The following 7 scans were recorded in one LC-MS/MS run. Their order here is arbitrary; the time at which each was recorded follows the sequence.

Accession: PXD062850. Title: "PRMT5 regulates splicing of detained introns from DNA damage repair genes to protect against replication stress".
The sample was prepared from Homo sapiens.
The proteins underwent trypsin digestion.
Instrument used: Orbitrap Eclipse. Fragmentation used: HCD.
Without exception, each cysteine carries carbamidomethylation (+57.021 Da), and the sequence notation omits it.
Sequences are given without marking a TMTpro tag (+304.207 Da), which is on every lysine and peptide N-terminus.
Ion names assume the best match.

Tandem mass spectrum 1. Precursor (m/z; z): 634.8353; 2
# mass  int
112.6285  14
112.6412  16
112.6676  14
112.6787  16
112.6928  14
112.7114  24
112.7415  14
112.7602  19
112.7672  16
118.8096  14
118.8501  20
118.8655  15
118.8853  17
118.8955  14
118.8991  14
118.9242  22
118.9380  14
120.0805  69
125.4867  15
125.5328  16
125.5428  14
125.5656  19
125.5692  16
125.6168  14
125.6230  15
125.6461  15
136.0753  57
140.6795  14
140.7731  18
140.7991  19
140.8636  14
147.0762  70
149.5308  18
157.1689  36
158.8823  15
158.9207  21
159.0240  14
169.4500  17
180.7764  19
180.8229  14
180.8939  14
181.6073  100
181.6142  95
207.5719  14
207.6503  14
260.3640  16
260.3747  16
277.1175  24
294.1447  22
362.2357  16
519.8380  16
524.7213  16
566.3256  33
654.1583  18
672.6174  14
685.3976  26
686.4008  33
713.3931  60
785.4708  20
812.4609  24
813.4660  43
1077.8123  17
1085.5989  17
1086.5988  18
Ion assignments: 147.08: y1, 294.14: y2, 362.24: b1, 566.33: b3, 713.39: b4, 812.46: b5, 277.12: y2-NH3, 685.40: a4, 120.08: imm(F), 136.08: imm(Y)
Matches:
1. GFGFVYFQ (99%)
Eluted at 67.7 min

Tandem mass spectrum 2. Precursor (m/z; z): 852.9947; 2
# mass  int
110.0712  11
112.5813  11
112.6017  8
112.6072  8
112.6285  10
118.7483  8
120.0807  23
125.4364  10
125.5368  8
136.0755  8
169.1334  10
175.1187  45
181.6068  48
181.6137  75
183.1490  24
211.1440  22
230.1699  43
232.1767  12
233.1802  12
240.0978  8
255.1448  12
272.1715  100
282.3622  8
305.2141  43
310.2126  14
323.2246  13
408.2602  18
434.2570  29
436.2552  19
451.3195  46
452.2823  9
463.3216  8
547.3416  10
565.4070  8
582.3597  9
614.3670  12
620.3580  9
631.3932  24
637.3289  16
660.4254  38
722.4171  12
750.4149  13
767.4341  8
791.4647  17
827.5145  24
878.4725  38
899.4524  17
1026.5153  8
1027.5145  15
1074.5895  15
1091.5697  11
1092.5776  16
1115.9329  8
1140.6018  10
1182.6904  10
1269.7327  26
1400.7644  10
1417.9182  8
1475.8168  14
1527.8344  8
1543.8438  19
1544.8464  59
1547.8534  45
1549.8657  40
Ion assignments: 175.12: y1, 631.39: y5, 827.51: y7, 1182.69: y11, 1269.73: y12, 436.26: b1, 637.33: b4, 750.41: b5, 878.47: b6, 1074.59: b8, 614.37: y5-NH3, 408.26: a1, 722.42: a5, 310.21: int VPI, 120.08: imm(F), 305.21: whole tag
Matches:
1. MSGGLQPVPIVFR (99%)
Eluted at 56.2 min

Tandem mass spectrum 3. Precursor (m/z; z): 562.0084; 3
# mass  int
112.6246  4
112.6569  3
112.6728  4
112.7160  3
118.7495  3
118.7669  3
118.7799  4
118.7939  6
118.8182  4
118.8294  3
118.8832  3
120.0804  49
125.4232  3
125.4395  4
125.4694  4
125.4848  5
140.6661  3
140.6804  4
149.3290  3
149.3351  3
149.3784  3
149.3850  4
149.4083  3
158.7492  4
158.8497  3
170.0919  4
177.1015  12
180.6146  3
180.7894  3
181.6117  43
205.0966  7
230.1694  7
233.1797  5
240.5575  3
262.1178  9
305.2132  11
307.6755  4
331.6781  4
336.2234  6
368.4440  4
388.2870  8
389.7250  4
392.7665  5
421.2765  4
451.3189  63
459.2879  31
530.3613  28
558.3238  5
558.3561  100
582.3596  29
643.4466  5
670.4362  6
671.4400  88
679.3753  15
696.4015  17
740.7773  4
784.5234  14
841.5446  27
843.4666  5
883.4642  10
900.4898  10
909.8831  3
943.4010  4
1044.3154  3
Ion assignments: 451.32: y1, 582.36: y2, 696.40: y3, 843.47: y4, 900.49: y5, 459.29: b2, 558.36: b3, 671.44: b4, 784.52: b5, 841.54: b6, 679.38: y3-NH3, 883.46: y5-NH3, 530.36: a3, 643.45: a4, 177.10: int GF-CO, 205.10: int GF, 262.12: int FN, 120.08: imm(F), 305.21: whole tag
Matches:
1. PGVLLGFNMK (99%)
Eluted at 62.3 min

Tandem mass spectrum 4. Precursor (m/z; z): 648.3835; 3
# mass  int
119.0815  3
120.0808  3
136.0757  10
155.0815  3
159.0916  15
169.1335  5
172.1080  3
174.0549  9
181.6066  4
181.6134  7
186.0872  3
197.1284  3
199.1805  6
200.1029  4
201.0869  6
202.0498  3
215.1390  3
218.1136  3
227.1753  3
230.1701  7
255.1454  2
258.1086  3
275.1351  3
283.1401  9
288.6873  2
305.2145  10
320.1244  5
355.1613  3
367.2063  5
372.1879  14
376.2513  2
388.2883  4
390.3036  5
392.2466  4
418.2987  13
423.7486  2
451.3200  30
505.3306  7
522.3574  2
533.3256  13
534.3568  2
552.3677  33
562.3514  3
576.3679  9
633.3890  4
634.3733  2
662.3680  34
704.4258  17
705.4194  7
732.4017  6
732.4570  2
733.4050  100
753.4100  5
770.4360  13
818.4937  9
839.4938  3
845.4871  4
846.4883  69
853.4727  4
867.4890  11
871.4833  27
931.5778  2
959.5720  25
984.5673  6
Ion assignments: 451.32: y1, 552.37: y2, 770.44: y3, 871.48: y4, 984.57: y5, 418.30: b1, 533.33: b2, 662.37: b3, 733.41: b4, 846.49: b5, 959.57: b6, 534.36: y2-H2O, 753.41: y3-NH3, 853.47: y4-H2O, 390.30: a1, 505.33: a2, 634.37: a3, 818.49: a5, 931.58: a6, 197.13: int IT-H2O, 199.18: int IL-CO, 201.09: int EA, 215.14: int IT, 227.18: int IL, 320.12: int TW[Dioxidation], 159.09: imm(W), 305.21: whole tag
Matches:
1. IDEAILITW[Dioxidation]TK (90%)
Eluted at 68.4 min

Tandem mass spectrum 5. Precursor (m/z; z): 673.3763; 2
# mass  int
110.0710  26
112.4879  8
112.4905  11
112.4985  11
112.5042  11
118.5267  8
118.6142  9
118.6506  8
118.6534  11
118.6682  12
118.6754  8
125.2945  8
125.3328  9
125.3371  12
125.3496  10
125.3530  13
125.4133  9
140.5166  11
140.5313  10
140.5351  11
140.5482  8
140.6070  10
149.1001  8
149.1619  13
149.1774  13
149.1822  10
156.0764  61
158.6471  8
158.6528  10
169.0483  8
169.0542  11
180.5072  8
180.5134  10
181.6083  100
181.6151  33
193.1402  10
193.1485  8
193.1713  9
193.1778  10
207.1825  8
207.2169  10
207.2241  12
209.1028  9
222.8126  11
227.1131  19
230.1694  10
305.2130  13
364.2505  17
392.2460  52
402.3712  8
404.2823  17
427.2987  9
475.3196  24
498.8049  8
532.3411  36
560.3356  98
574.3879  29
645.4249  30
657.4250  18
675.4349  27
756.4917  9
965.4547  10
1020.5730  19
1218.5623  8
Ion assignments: 156.08: y1, 227.11: y2, 404.28: b1, 475.32: b2, 574.39: b3, 675.43: b4, 1020.57: b7, 209.10: y2-H2O, 657.43: b4-H2O, 756.49: b5-H2O, 110.07: imm(H), 305.21: whole tag
Matches:
1. VAVTVMDVAH (99%)
Eluted at 36.8 min

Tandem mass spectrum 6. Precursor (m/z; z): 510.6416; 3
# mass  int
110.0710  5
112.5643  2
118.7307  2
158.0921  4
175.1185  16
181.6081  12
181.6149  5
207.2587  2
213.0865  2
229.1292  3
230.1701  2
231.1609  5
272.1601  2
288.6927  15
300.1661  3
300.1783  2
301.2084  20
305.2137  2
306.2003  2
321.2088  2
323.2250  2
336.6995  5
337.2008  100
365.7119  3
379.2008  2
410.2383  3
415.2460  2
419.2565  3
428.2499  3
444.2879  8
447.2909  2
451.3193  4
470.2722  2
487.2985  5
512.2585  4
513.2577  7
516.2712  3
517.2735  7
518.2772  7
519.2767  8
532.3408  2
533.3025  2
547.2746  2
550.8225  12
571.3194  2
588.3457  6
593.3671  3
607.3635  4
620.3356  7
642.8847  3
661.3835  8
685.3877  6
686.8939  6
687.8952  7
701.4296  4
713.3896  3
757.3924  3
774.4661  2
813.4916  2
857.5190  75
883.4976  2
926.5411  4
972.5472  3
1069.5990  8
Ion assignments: 175.12: y1, 487.30: y5, 588.35: y6, 701.43: y7, 857.52: y9, 972.55: y10, 1069.60: y11, 231.16: b1++, 337.20: b3++, 365.71: b4++, 415.25: b5++, 550.82: b8++, 607.36: b9++, 642.88: b10++, 158.09: y1-NH3, 229.13: y2-NH3, 300.17: y3-NH3, 470.27: y5-NH3, 571.32: y6-NH3, 713.39: b4-NH3, 213.09: int PN[Deamidated], 272.16: int ITG, 305.21: whole tag
Matches:
1. RPN[Deamidated]GVITGLAAR (99%)
Eluted at 19.8 min

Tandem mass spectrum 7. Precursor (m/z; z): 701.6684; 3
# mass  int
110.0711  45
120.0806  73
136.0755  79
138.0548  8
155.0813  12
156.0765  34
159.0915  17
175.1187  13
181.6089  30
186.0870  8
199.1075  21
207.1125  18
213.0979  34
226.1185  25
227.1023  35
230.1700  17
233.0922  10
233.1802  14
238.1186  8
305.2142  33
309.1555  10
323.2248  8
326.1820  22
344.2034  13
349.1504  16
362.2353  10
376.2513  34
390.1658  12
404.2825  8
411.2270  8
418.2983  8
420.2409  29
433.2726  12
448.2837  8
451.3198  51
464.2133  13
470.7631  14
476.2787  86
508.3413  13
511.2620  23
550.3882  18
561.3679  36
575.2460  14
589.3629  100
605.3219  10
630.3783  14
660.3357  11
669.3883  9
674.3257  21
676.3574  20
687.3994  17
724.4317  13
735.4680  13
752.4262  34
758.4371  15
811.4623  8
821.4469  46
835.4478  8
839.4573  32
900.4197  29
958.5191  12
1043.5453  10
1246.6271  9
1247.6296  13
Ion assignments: 156.08: y1, 213.10: y2, 326.18: y3, 511.26: y5, 674.33: y6, 900.42: y8, 362.24: b1, 476.28: b2, 589.36: b3, 752.43: b4, 839.46: b5, 1043.55: b7, 821.45: b5-H2O, 448.28: a2, 561.37: a3, 724.43: a4, 811.46: a5, 186.09: int GQ, 199.11: int PE-CO, 227.10: int PE, 349.15: int YGQ, 390.17: int PEY, 575.25: int PEYGQ, 110.07: imm(H), 120.08: imm(F), 136.08: imm(Y), 305.21: whole tag
Matches:
1. GNLYSFGCPEYGQLGH (99%)
Eluted at 41.4 min